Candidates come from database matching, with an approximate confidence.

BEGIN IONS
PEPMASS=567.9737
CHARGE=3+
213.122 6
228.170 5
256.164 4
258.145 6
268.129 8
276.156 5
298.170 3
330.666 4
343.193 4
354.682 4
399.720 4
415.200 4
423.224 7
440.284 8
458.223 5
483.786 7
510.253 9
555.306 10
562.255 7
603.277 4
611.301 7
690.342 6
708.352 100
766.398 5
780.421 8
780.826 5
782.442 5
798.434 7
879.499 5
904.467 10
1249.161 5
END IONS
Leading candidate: [Acetyl]-AVKVDKDPVPTSFEK (good, 90%) / AVK[Acetyl]VDKDPVPTSFEK (speculative, 10%)
PTMs: acetylation on the N-terminus; Calculated monoisotopic mass: 1700.8985 Da; Share of listed intensity explained: 76%; Backbone bonds with an ion: 9 of 14; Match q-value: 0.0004; Protein match: Photosystem I P700 chlorophyll a apoprotein A1 (psaA, P17154); Observed mass: 1700.899 Da; Residues the ladder does not order: A1-V2, K3-V4, K6-D7, P8-V9, E14-K15
Annotated peaks, taking the likeliest candidate:
276.156	y2
423.224	y3
510.253	y4
611.301	y5
708.352	y6
354.682	y6++
904.467	y8
213.122	b2
440.284	b4
555.306	b5
798.434	b7
399.720	b7++
258.145	y2-H2O
690.342	y6-H2O
780.421	b7-H2O
228.170	int. VK
343.193	int. KVD
458.223	int. VDKD

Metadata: Species listed for the study: Synechococcus sp. and Picosynechococcus sp. PCC 7002. Experimental condition: strain: PCC 7002; material: cells; medium: A+ medium, 37 °C, continuous light; treatment: biotin-phenol 2.5 mM 30 min then H2O2 10 mM 1 min (APEX2 labelling); extract: streptavidin enrichment of biotinylated proteins, on-bead trypsin digest. The protease here was trypsin. Note that the instrument was Q Exactive HF-X. Where isotope peaks gave a fragment's charge, it was converted to its singly charged m/z.